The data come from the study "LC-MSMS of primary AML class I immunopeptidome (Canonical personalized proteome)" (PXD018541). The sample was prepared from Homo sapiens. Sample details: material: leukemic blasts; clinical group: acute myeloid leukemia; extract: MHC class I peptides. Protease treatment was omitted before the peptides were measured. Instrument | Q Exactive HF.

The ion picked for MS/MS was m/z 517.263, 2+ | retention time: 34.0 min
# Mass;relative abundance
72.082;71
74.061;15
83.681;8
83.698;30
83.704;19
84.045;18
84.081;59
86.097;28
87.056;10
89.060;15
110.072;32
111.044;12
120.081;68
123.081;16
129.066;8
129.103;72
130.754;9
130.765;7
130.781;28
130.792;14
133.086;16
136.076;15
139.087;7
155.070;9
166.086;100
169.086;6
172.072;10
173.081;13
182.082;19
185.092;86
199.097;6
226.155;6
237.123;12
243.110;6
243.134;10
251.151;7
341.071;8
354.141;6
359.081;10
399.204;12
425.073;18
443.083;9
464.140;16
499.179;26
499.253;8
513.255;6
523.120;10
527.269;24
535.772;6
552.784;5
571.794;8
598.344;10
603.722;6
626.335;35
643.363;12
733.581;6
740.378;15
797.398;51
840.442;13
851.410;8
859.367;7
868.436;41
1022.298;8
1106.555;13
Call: RQQNVNGAF
Chance of being right: 0.99
Lower-ranked matches: none found
Theoretical neutral mass: 1032.5101 Da | Explained intensity: 39% | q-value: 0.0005 | Stretches of unproven order: R1-N4
Fragment matches:
166.09 y1
72.08 imm(V)
120.08 imm(F)
797.40 b7
868.44 b8
626.34 b5
527.27 b4
84.05 imm(Q-NH3)
740.38 b6
840.44 a8
237.12 y2
399.20 b7++
598.34 a5
87.06 imm(N)
851.41 b8-NH3
243.11 internal-NGA